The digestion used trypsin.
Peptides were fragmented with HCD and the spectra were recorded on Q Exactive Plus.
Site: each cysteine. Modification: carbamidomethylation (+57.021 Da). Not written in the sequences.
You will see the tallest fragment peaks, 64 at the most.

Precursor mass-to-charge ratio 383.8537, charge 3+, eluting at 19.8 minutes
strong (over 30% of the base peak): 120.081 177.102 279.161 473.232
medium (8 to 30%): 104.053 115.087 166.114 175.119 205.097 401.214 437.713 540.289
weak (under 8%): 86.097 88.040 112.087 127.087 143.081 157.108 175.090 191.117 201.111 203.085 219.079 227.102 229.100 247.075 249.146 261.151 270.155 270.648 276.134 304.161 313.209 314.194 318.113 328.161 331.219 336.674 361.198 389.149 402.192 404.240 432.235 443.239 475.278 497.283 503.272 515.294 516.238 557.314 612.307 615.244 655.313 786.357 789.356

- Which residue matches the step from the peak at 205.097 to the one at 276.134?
  Difference 71.037, in line with alanine (A) (residue mass 71.037).

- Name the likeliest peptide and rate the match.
  GFAAMDPERR 0.99

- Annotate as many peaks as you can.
  y1 = 175.12; y2 = 331.22; y2 2+ = 166.11; y4 = 557.31; y4 2+ = 279.16; y5 2+ = 336.67; y6 2+ = 402.19; y7 2+ = 437.71; y8 2+ = 473.23; b2 = 205.10; b3 = 276.13; y1-H2O = 157.11; y2-H2O = 313.21; y2-NH3 = 314.19; y3-NH3 = 443.24; y4-NH3 = 540.29; y4-H2O 2+ = 270.16; y4-NH3 2+ = 270.65; y5-NH3 = 655.31; y5-NH3 2+ = 328.16; y6-NH3 = 786.36; a2 = 177.10; int(AA-CO) = 115.09; int(AA) = 143.08; int(AM-CO) = 175.09; int(AM) = 203.09; int(MD-CO) = 219.08; int(PE) = 227.10; int(MD) = 247.08; int(AMD) = 318.11; int(AAMD) = 389.15; imm(D) = 88.04; imm(M) = 104.05; imm(R-NH3) = 112.09; imm(F) = 120.08